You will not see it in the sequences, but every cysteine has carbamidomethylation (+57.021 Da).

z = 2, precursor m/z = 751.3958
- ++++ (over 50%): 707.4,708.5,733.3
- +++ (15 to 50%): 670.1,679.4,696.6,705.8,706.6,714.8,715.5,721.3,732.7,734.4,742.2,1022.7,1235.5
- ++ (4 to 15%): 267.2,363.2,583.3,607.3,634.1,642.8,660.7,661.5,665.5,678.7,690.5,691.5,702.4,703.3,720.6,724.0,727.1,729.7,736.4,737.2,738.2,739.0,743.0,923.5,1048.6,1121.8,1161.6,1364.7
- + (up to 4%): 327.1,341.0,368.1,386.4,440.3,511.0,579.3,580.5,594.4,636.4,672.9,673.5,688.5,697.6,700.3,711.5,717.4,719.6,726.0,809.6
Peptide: HENVVNLIEICR[+6.0201] 99%
Calculated monoisotopic mass: 1500.7814 Da
Backbone bonds with an ion: 10 of 11
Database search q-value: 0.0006
Protein: Cyclin-dependent kinase 9 (Cdk9, Q99J95)
Residues: 75-86
Organism: Mus musculus
Stretches of unproven order: C11-R12
Marked peaks:
742.2 → precursor-H2O^2
679.4 → y5-NH3
1235.5 → y10
1022.7 → y8
696.6 → y5
923.5 → y7
1364.7 → y11
583.3 → y4
1048.6 → b9
1161.6 → b10
1121.8 → y9
267.2 → b2
363.2 → b3-H2O
809.6 → y6
697.6 → y5 iso1
579.3 → b5

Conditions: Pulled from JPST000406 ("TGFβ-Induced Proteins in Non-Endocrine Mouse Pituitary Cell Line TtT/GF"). Material from Mus musculus was analysed. Sample conditions: strain: TtT/GF; material: cultured cells; silac mix: vehicle (light) and SB431542 TGFβ receptor I inhibitor (heavy); fraction: fraction 6. Proteolysis was carried out with trypsin. The peptides were measured on LTQ Orbitrap. Fragment m/z values are accurate only to about 0.5.